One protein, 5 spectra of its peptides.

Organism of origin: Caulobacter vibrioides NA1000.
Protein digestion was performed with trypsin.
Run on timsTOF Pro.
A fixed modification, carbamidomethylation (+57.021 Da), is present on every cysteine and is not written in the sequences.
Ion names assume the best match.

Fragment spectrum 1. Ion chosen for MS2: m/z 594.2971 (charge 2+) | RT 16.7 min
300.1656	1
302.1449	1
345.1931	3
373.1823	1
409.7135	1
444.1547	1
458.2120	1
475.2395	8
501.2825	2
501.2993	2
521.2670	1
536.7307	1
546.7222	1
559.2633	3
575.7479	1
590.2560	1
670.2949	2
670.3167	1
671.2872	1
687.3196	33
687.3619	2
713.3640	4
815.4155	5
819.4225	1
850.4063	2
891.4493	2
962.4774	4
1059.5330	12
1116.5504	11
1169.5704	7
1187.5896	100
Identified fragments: 475.2395 [y3] | 687.3196 [y5] | 815.4155 [y6] | 962.4774 [y7] | 1059.5330 [y8] | 1116.5504 [y9] | 373.1823 [b4] | 501.2825 [b5] | 713.3640 [b7] | 850.4063 [b8] | 458.2120 [y3-NH3] | 670.2949 [y5-NH3] | 521.2670 [y8-H2O 2+] | 345.1931 [a4] | 1187.5896 [precursor]
Suggested sequence: AGPFKPDHYR
Probability: 99%

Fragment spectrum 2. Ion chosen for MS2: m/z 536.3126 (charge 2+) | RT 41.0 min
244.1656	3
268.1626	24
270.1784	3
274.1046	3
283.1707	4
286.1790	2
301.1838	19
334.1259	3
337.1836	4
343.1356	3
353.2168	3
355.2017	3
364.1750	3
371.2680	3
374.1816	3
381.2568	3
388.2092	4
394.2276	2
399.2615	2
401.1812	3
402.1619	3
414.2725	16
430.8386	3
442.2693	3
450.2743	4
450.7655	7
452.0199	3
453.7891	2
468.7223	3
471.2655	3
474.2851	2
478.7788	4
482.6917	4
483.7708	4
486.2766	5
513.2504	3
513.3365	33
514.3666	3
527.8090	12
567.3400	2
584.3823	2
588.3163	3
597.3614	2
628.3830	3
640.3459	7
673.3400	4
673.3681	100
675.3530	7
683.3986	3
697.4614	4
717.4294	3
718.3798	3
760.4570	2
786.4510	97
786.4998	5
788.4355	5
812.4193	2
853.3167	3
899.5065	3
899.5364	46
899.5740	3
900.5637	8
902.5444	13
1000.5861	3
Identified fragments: 244.1656 [y2] | 301.1838 [y3] | 414.2725 [y4] | 513.3365 [y5] | 673.3681 [y6] | 337.1836 [y6 2+] | 786.4510 [y7] | 899.5364 [y8] | 450.2743 [y8 2+] | 1000.5861 [y9] | 286.1790 [b3] | 399.2615 [b4] | 268.1626 [b3-H2O] | 381.2568 [b4-H2O] | 640.3459 [b6-H2O] | 371.2680 [a4] | 527.8090 [precursor-NH3 2+] | 270.1784 [int VLG] | 486.2766 [int LLCV]
Suggested sequence: ATLLCVLGPK
Probability: 99%

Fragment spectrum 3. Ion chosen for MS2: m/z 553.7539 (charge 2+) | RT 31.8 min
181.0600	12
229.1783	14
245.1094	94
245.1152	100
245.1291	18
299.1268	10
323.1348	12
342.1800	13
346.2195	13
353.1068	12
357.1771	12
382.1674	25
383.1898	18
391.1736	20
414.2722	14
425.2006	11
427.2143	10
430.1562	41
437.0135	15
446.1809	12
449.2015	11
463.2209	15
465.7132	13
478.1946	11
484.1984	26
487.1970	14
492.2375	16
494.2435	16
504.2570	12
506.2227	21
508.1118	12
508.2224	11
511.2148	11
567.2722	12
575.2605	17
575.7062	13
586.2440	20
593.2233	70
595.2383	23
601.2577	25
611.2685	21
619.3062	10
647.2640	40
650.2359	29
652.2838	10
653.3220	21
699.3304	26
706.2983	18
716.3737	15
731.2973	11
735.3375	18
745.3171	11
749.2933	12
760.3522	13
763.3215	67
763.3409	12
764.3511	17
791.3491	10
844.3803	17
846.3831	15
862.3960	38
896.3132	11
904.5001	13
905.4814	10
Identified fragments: 245.1152 [y2] | 430.1562 [b4] | 593.2233 [b5] | 706.2983 [b6] | 763.3215 [b7] | 862.3960 [b8] | 383.1898 [y4-H2O] | 745.3171 [b7-H2O] | 844.3803 [b8-H2O] | 449.2015 [int DYIG] | 463.2209 [int ADYI] | 478.1946 [int QADY]
Suggested sequence: DQADYIGVPE
Probability: 99%

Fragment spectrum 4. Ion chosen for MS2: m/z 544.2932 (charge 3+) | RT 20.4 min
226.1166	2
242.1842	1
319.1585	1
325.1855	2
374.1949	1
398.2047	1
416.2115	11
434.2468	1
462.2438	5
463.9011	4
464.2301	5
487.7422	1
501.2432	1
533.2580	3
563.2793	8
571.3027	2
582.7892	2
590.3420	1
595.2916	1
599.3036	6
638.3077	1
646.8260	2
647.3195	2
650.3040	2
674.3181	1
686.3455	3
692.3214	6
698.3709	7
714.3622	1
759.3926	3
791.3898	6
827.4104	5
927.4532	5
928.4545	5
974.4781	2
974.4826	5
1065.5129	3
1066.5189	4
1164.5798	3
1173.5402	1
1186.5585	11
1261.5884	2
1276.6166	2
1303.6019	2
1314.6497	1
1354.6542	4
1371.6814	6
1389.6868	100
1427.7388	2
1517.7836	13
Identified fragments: 319.1585 [y3] | 416.2115 [y4] | 563.2793 [y5] | 692.3214 [y6] | 791.3898 [y7] | 928.4545 [y8] | 1065.5129 [y9] | 533.2580 [y9 2+] | 1164.5798 [y10] | 582.7892 [y10 2+] | 646.8260 [y11 2+] | 1389.6868 [y12] | 463.9011 [y12 3+] | 1517.7836 [y13] | 759.3926 [y13 2+] | 242.1842 [b2] | 1427.7388 [b12] | 714.3622 [b12 2+] | 398.2047 [y4-H2O] | 674.3181 [y6-H2O] | 638.3077 [y11-NH3 2+] | 1371.6814 [y12-H2O] | 686.3455 [y12-H2O 2+] | 226.1166 [int PQ] | 325.1855 [int PQV] | 374.1949 [int VHH] | 462.2438 [int PQVH] | 599.3036 [int PQVHH] | 698.3709 [int PQVHHV]
Suggested sequence: IKPQVHHVEFPDGK
Probability: 99%

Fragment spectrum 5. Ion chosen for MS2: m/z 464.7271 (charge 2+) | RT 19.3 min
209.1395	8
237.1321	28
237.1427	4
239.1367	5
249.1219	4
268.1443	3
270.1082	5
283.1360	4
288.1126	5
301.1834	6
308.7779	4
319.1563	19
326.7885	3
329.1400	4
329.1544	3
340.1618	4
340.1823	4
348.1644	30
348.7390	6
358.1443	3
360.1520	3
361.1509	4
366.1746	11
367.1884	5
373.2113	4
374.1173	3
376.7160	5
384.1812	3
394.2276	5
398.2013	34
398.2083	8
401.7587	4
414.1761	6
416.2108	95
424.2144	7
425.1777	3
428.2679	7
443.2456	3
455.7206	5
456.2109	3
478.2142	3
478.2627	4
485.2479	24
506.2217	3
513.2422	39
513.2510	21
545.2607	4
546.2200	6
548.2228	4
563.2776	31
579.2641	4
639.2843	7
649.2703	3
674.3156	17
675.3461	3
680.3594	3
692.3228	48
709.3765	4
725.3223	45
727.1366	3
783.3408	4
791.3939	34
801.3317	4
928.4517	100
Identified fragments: 319.1563 [y3] | 416.2108 [y4] | 563.2776 [y5] | 692.3228 [y6] | 791.3939 [y7] | 237.1321 [b2] | 366.1746 [b3] | 513.2422 [b4] | 725.3223 [b6] | 398.2013 [y4-H2O] | 545.2607 [y5-H2O] | 674.3156 [y6-H2O] | 348.1644 [b3-H2O] | 209.1395 [a2] | 485.2479 [a4] | 455.7206 [precursor-H2O 2+] | 456.2109 [precursor-NH3 2+] | 928.4517 [precursor] | 270.1082 [int PDG] | 360.1520 [int FPD]
Suggested sequence: HVEFPDGK
Probability: 99%

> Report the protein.
Adenosylhomocysteinase (ahcY, Q9ABH0).

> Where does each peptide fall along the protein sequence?
ATLLCVLGPK (133-142), IKPQVHHVEFPDGK (352-365), HVEFPDGK (358-365), DQADYIGVPE (443-452), AGPFKPDHYR (453-462).

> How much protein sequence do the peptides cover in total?
They account for 44 of the protein's 463 residues (10%).